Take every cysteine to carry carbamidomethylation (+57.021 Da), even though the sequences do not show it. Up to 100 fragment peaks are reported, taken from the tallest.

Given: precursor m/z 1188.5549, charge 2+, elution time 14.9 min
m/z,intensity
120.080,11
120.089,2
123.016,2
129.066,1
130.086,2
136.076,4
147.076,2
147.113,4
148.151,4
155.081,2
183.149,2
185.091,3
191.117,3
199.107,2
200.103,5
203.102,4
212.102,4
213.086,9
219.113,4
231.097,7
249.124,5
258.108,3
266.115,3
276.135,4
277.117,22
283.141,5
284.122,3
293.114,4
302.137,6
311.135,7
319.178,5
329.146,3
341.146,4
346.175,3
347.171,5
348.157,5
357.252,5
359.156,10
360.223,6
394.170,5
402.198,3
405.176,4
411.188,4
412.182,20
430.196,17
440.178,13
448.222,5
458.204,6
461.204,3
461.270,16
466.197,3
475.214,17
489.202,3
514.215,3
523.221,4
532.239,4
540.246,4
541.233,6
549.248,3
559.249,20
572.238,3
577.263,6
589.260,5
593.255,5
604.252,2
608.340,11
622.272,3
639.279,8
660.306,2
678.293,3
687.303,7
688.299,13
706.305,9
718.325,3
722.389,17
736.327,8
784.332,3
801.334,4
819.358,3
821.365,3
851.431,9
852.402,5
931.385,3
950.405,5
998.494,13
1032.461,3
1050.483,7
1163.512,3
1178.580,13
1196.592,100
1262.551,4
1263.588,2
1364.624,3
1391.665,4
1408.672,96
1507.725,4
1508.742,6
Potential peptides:
1) TEAGAFEYVPDPTFENFTGGVK 99%
PTMs: none
Formula: C109H154N24O36
Precursor mass error: -0.2 ppm
Bonds covered: 16 of 21
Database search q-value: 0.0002
Neutral mass: 2375.095 Da
Order not fixed by the main ion series: T1-E2, P10-D11, P12-T13, G19-V21
Assignments: 120.080: imm(F); 129.066: int(AG); 130.086: y_1-17; 136.076: imm(Y); 147.113: y_1; 191.117: int(AF-28); 199.107: int(PT); 200.103: int(AGA); 203.102: a_2; 213.086: b_2-18; 219.113: int(AF); 231.097: b_2; 249.124: int(TF); 258.108: int(EAG); 276.135: int(GAF); 277.117: int(FE); 284.122: b_3-18; 293.114: int(EY); 302.137: b_3; 329.146: int(EAGA); 341.146: b_4-18; 346.175: int(PTF); 347.171: int(AGAF); 348.157: int(AFE); 359.156: b_4; 360.223: y_4; 402.198: a_5; 405.176: int(GAFE); 411.188: int(PDPT); 412.182: b_5-18; 430.196: b_5; 440.178: int(FEY); 461.204: int(DPTF); 461.270: y_5; 559.249: b_6-18; 577.263: b_6; 589.260: int(PTFEN); 608.340: y_6; 687.303: int(PDPTFE); 688.299: b_7-18; 706.305: b_7; 722.389: y_7; 736.327: int(PTFENF); 851.431: y_8; 998.494: y_9; 1178.580: y_11-18; 1196.592: y_11; 1391.665: y_13-17; 1408.672: y_13; 1507.725: y_14

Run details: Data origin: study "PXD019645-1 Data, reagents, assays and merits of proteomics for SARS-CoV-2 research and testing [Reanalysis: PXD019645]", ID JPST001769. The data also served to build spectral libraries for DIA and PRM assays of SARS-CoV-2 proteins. The digest was prepared with trypsin. Instrument: Orbitrap Fusion Lumos.